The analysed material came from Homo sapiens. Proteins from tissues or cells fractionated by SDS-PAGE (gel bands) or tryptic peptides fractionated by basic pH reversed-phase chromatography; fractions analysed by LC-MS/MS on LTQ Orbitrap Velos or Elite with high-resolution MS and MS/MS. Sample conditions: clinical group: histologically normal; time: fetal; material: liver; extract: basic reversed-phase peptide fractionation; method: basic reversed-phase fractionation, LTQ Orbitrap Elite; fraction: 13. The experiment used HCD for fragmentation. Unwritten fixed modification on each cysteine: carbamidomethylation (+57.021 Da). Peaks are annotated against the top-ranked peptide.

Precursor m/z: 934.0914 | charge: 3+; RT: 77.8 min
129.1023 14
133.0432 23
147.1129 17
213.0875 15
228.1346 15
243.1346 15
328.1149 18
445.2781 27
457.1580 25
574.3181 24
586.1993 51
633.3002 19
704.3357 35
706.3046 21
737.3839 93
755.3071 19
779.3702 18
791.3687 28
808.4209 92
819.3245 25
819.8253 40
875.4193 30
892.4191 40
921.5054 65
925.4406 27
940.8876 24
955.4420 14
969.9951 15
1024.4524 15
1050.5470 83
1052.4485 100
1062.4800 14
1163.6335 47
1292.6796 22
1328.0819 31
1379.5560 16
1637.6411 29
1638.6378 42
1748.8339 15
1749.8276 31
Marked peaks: 129.1023 y1-H2O; 133.0432 imm C(cam); 147.1129 y1; 213.0875 int(PD); 228.1346 int(QV); 243.1346 int(EI); 328.1149 int(PDD); 445.2781 y4; 457.1580 int(PDDE); 574.3181 y5; 586.1993 int(PDDEE); 633.3002 b5; 704.3357 b6; 737.3839 y6; 791.3687 b7; 808.4209 y7; 819.3245 b14++; 819.8253 b14++ isotope; 892.4191 b8; 921.5054 y8; 1024.4524 a9; 1050.5470 y9; 1052.4485 b9; 1163.6335 y10; 1292.6796 y11; 1379.5560 b12; 1637.6411 b14; 1638.6378 b14 isotope; 1748.8339 y15
Assignment: AREEFASTCPDDEEIELAYEQVAK
Probability: 0.99
Monoisotopic mass: 2799.2545 Da | From protein: Chloride intracellular channel protein 1 (CLIC1, O00299) | Location: 215-238 | Taxon: Homo sapiens | Measured neutral mass: 2799.252 Da | Order taken from the database: A1-F5, P10-D12, Q21-A23